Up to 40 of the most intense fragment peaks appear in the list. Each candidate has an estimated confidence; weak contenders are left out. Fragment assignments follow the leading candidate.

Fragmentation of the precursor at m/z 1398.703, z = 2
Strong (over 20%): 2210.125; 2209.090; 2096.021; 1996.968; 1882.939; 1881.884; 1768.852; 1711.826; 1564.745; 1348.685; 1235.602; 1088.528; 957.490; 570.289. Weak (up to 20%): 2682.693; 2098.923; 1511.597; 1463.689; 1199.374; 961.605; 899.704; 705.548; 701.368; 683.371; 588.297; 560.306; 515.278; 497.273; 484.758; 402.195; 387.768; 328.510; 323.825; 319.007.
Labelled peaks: 957.490: y8, 1088.528: y9 +M, 1235.602: y10 +F, 1348.685: y11 +I, 1463.689: y12 +D, 1564.745: y13 +T, 1711.826: y14 +F, 1768.852: y15 +G, 1996.968: y17 +DI, 2096.021: y18 +V, 2209.090: y19 +I, 588.297: b7, 570.289: b7-H2O, 683.371: b8-H2O, 560.306: a7
ID: SVSGSGLIVDIGFTDIFMPASQYHVR [fairly high, 90%]
Mods: none
Theoretical neutral mass: 2795.3953 Da
Intensity explained: 68%
Bonds covered: 11 of 25

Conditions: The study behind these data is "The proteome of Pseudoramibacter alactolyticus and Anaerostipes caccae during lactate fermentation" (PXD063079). The study's record names Anaerostipes caccae and Pseudoramibacter alactolyticus. Proteomics of the chain-elongating bacteria Pseudoramibacter alactolyticus and Anaerostipes caccae grown on lactate with added acetate. For P. alactolyticus, the effect of leaving out acetate on the soluble proteome was also tested by comparing cultures grown on lactate with and without acetate. Protein cleavage by trypsin. Acquisition: HCD on Q Exactive.